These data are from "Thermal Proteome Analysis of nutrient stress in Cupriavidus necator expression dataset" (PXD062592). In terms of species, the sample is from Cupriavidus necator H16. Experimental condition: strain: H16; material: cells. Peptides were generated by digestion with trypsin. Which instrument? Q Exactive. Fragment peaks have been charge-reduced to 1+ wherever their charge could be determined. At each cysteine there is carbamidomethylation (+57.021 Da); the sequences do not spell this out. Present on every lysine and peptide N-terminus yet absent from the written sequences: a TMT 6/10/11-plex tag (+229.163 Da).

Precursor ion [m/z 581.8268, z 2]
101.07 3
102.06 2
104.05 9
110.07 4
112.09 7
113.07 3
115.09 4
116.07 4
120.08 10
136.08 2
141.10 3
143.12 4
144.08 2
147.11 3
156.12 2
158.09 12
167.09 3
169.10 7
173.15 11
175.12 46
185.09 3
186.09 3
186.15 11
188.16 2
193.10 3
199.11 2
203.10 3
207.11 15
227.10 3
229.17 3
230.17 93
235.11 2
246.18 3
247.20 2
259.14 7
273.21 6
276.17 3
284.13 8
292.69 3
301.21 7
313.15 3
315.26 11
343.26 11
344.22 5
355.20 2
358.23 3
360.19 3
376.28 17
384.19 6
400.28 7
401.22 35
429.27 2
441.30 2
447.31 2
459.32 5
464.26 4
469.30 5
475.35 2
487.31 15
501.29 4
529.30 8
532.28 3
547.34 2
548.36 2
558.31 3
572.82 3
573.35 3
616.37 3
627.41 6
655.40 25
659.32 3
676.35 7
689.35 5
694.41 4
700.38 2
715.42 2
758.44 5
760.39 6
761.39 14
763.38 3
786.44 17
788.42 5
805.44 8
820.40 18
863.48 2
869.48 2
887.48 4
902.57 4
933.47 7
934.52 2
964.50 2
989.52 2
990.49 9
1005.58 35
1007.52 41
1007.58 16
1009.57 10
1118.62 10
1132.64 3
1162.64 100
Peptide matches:
  LGSPAMTTR - 99%
Elemental formula: C46[13C]4H88N13[15N]O15S; Monoisotopic mass: 1161.6379 Da; Intensity explained: 49%; Cleavages seen: 7 of 8; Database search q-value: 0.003; Organism: Cupriavidus necator; Observed mass: 1161.639 Da; Order taken from the database: P4-A5
Matched peaks:
- 104.05: M immonium
- 112.09: R-17 immonium
- 158.09: y1-17
- 175.12: y1
- 230.17: tag ion
- 259.14: y2-17
- 276.17: y2
- 313.15: GSPA internal
- 315.26: a1
- 343.26: b1
- 360.19: y3-17
- 400.28: b2
- 459.32: a3
- 469.30: b3-18
- 487.31: b3
- 572.82: precursor-18^2
- 627.41: a5
- 655.40: b5
- 659.32: y6-17
- 676.35: y6
- 758.44: a6
- 763.38: y7
- 786.44: b6
- 820.40: y8
- 869.48: b7-18
- 887.48: b7
- 1162.64: precursor